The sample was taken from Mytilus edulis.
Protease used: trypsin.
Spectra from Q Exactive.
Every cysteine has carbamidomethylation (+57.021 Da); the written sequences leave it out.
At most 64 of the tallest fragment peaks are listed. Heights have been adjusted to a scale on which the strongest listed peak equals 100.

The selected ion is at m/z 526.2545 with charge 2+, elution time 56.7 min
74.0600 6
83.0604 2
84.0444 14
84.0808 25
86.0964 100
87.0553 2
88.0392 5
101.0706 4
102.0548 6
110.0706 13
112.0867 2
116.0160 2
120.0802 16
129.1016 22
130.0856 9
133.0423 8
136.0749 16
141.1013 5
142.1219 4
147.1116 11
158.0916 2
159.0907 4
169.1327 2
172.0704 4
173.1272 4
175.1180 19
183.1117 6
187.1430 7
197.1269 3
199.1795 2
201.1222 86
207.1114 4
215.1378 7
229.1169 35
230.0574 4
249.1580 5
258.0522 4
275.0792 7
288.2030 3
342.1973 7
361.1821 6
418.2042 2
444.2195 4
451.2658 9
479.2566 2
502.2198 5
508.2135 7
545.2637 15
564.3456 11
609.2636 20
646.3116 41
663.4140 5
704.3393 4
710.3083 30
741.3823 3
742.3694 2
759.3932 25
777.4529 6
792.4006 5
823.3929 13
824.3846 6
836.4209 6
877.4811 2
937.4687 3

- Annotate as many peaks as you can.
  y1 +R 175.1180 | y3 +GE 361.1821 | y4 +M[Oxidation] 508.2135 | y5 +T 609.2636 | y6 +T 710.3083 | y7 +L 823.3929 | b2 +DL 229.1169 | b3 +L 342.1973 | y1-NH3 158.0916 | y4-CH4SO 444.2195 | y5-CH4SO 545.2637 | y6-CH4SO 646.3116 | y7-CH4SO 759.3932 | a1 88.0392 | a2 201.1222 | internal LT-CO 187.1430 | internal LT-H2O 197.1269 | internal LT 215.1378 | immonium T 74.0600 | immonium E-H2O 84.0444 | immonium L/I 86.0964 | immonium E 102.0548 | immonium R-NH3 112.0867

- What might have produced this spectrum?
  DLLTTM[Oxidation]GER (prob. 0.90)

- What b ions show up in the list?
  b2 and b3.

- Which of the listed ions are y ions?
  y1, y3, y4, y5, y6 and y7.

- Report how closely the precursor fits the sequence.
  m/z (calc) = 526.2581; error = -6.8 ppm.